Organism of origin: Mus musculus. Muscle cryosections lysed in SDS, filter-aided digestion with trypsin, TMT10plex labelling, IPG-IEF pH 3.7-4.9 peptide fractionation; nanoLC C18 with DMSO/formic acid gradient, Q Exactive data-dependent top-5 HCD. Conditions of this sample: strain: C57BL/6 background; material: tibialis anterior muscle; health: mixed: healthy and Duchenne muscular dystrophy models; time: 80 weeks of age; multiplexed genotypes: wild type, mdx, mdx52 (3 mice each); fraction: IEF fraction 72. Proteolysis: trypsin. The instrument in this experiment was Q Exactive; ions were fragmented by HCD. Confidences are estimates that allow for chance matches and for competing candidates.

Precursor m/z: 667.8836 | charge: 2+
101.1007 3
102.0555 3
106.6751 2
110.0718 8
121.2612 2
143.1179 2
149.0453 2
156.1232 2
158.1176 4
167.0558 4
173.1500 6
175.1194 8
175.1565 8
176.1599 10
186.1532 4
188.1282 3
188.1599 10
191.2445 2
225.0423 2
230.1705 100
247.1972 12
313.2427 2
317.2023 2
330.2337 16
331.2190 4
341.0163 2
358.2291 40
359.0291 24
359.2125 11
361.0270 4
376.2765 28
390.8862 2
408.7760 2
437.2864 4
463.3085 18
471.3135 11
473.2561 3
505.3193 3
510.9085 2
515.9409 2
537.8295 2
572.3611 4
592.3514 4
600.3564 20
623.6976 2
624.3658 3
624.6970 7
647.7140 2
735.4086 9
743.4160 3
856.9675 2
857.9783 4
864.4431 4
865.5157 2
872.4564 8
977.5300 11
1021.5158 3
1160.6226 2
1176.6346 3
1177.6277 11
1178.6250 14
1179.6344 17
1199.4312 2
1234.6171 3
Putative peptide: (+229.16)-QLEE(+14.02)ESK(+229.16) [90%]
Calculated monoisotopic mass: 1333.7495 Da | Share of listed intensity explained: 52% | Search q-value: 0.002 | Residues whose order the peaks leave open: none
Matched peaks: 102.0555 [imm. E], 230.1705 [intact tag], 330.2337 [a1], 358.2291 [b1], 376.2765 [y1], 463.3085 [y2], 471.3135 [b2], 572.3611 [a3], 592.3514 [y3], 600.3564 [b3], 735.4086 [y4], 743.4160 [b4], 872.4564 [b5], 977.5300 [y6]